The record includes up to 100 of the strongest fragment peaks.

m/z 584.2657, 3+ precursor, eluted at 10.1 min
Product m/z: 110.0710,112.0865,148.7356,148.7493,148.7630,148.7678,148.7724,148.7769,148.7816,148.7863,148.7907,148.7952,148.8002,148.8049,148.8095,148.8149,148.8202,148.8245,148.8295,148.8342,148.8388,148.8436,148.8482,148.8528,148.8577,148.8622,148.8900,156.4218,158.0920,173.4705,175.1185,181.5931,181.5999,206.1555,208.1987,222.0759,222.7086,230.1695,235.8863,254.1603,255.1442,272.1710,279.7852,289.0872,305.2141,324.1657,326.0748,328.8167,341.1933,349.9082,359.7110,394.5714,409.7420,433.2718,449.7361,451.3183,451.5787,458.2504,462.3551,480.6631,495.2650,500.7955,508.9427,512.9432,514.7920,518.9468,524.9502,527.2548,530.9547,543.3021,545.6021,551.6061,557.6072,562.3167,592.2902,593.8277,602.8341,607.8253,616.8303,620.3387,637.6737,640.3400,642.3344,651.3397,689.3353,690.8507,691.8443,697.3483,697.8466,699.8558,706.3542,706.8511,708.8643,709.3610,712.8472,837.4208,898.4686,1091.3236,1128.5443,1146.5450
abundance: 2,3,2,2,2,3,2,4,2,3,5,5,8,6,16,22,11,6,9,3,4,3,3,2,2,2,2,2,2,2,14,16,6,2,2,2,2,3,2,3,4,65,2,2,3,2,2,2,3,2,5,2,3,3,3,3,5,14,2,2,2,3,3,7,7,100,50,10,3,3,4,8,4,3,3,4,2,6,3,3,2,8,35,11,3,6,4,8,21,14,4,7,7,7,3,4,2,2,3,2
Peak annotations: R-NH3 immonium 112.0865, y1-NH3 158.0920, y1 175.1185, y2-H2O 254.1603, y2-NH3 255.1442, y2 272.1710, intact tag 305.2141, y3-H3PO4 341.1933, b3 2+ 359.7110, b1 433.2718, b5-H3PO4 2+ 458.2504, b6-H3PO4 2+ 514.7920, y5-H3PO4 527.2548, b7-H3PO4 2+ 543.3021, parent-H3PO4 3+ 551.6061, b2 562.3167, b7 2+ 592.2902, b8-H3PO4 2+ 607.8253, y6-H3PO4 640.3400
Putative peptide: [TMTpro]-QERQS[Phospho]LGES[Phospho]PR (0.99)
Matched intensity: 24%
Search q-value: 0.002
Protein match: Actin-binding LIM protein 1 (Ablim1, Q8K4G5)
Residues: 462-472
Protein's organism: Mus musculus

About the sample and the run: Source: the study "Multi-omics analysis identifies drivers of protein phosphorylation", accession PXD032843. organism=Mus musculus. Experimental condition: strain: Collaborative Cross strains (mixed in multiplex); material: heart; treatment: fasted 6 hours; extract: Fe-NTA phosphopeptide enrichment; multiplexed samples: male and female mice of 58 Collaborative Cross strains plus pooled reference. Proteolysis was carried out with trypsin. Fragmentation method: HCD.